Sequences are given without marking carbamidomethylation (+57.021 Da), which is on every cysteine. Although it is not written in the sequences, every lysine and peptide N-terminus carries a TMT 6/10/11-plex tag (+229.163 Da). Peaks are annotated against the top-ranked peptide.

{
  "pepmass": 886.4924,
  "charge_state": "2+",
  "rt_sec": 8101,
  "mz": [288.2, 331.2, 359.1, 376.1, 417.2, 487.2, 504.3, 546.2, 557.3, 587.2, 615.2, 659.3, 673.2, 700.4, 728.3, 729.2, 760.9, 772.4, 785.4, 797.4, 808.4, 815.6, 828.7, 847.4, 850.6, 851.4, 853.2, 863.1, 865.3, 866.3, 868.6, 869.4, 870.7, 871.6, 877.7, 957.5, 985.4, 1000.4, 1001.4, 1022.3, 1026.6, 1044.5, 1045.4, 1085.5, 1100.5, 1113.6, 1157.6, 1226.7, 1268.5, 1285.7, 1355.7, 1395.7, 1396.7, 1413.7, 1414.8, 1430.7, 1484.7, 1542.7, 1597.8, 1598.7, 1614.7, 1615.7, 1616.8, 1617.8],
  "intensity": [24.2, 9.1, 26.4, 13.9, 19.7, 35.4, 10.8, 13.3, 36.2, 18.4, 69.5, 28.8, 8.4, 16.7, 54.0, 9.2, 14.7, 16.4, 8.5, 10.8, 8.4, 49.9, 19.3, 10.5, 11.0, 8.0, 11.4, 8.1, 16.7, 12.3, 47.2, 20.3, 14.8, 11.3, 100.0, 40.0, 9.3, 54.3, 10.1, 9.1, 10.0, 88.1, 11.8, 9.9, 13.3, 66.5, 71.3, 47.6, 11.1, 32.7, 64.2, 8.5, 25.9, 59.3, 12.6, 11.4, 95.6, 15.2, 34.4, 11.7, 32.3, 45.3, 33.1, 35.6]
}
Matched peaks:
  877.7 prec-18^2+
  1484.7 b11
  1044.5 y9
  1157.6 y10
  615.2 b3
  1113.6 b8
  1355.7 b10
  1413.7 y12
  1000.4 b7
  728.3 b4
  815.6 b5
  1226.7 b9
  957.5 y8
  487.2 b2
  1597.8 b12
  1285.7 y11
  659.3 y5
  359.1 b1
  1396.7 y12-17
  288.2 y2
  417.2 y3
  587.2 a3
  700.4 a4
  772.4 y6
  546.2 y4
  1414.8 y12 isotope
  1045.4 y9 isotope
  1598.7 b12 isotope
  797.4 b5-18
  1001.4 b7 isotope
  1026.6 y9-18
  729.2 b4 isotope
  331.2 a1
  1395.7 y12-18
Interpretation: EQQLSANIIEELR
Chance of being right: 99%
Precursor mass error: +1.3 ppm | Matched intensity: 71% | Protein: Sushi repeat-containing protein SRPX2 (SRPX2, O60687) | Order not fixed by the main ion series: A6-N7

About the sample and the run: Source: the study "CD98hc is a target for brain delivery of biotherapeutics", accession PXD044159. The biological source of the sample is Homo sapiens. The peptides come from proteins digested with trypsin. MS instrument: Orbitrap Fusion | fragmentation: CID. Fragment m/z values are accurate only to about 0.5.